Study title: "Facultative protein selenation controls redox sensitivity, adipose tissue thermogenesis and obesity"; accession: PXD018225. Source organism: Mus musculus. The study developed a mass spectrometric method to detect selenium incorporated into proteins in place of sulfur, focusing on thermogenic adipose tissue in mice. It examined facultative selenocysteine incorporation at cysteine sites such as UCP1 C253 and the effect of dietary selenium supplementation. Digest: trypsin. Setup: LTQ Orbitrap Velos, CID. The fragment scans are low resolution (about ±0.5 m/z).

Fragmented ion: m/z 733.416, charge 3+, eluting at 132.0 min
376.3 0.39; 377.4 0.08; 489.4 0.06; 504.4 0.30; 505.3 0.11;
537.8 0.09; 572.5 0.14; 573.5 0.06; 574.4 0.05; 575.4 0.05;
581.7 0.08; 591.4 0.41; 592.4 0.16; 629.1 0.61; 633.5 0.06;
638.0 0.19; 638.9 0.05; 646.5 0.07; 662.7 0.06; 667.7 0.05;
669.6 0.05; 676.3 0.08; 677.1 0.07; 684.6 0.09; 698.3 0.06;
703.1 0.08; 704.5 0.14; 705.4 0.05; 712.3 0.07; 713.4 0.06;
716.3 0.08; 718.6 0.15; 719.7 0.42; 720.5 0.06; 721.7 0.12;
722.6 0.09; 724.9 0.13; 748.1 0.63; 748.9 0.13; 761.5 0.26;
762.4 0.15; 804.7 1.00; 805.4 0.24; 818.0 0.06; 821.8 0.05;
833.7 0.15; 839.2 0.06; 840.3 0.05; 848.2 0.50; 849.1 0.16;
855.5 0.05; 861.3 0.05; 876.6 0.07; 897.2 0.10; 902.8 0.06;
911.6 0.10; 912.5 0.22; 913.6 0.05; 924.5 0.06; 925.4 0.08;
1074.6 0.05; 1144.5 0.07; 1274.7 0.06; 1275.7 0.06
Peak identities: 376.3 is y1 +K[+229.1629], 504.4 is y2 +Q, 591.4 is y3 +S, 704.5 is y4 +I, 761.5 is y5 +G, 924.5 is y6 +Y, 911.6 is b5, 1074.6 is b6 +Y, 537.8 is b6^2+, 1274.7 is b8 +SL, 638.0 is b8^2+, 719.7 is b9^2+ +Y, 748.1 is b10^2+ +G, 804.7 is b11^2+ +I, 848.2 is b12^2+ +S, 572.5 is b7-18^2+, 629.1 is b8-18^2+, 377.4 is y1 iso1, 505.3 is y2 iso1, 592.4 is y3 iso1, 705.4 is y4 iso1, 762.4 is y5 iso1
Candidates, best first:
- [+229.1629]-NLC[+125.0477]LLYSLYGISQK[+229.1629] (99%)
Mods: a TMT 6/10/11-plex tag on the N-terminus, N-ethylmaleimide on C3 and a TMT 6/10/11-plex tag on K14
Chemical formula: C96[13C]8H166N20[15N]2O27S
Calculated mass: 2197.2223 Da
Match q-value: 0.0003